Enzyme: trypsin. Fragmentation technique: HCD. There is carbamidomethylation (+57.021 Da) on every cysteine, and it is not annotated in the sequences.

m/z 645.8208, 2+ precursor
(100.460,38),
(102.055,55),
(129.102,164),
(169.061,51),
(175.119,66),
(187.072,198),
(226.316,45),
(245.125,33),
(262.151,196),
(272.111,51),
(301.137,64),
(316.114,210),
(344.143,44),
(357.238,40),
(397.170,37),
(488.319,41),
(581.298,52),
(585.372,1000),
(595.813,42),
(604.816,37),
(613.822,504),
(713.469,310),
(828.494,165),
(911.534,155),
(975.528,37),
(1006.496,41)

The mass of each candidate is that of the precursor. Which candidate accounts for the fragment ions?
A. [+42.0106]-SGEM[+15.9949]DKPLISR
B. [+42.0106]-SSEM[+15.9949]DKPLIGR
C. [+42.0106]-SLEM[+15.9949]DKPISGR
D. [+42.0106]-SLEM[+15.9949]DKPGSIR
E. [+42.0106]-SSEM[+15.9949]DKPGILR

A.

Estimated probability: 99%
Ion assignments:
mz,ion
585.372,y5
613.822,precursor-CH4SO++
713.469,y6
316.114,b3
187.072,b2
262.151,y2
828.494,y7
911.534,y8-CH4SO
175.119,y1
102.055,a1
581.298,y10++
169.061,b2-H2O
488.319,y4
357.238,y6++
975.528,y8
245.125,y2-NH3